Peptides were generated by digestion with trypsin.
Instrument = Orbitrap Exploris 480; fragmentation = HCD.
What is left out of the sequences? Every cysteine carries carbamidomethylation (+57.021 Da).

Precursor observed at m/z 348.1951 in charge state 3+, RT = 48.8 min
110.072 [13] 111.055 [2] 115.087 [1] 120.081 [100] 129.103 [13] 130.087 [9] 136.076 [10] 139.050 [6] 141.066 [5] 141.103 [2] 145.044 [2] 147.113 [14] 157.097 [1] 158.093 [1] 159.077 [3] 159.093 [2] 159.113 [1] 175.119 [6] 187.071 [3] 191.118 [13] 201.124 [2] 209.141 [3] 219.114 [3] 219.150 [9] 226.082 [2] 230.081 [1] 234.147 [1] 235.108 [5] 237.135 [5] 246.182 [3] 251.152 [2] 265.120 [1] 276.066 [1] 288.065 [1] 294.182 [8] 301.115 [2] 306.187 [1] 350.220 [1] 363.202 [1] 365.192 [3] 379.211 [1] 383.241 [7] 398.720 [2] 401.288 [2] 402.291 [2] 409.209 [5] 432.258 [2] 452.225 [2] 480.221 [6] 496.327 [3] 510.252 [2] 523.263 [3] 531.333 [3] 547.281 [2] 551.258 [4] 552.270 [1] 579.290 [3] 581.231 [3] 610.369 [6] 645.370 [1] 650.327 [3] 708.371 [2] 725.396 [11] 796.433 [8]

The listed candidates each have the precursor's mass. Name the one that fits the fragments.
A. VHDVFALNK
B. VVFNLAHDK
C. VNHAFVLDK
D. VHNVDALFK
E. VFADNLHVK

Candidate E.

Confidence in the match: very strong
Fragment annotation: {"imm. H": 110.07, "imm. F": 120.08, "y1-H2O": 129.10, "y1-NH3": 130.09, "y1": 147.11, "int AD-CO": 159.08, "int AD": 187.07, "int FA-CO": 191.12, "int HV-CO": 209.14, "int FA": 219.11, "a2": 219.15, "int HV": 237.14, "y2": 246.18, "int LH": 251.15, "int ADN": 301.12, "int LHV": 350.22, "y6++": 363.20, "int NLH": 365.19, "y3": 383.24, "y7++": 398.72, "int DNLH": 480.22, "y4": 496.33, "y5": 610.37, "y6-NH3": 708.37, "y6": 725.40, "y7": 796.43}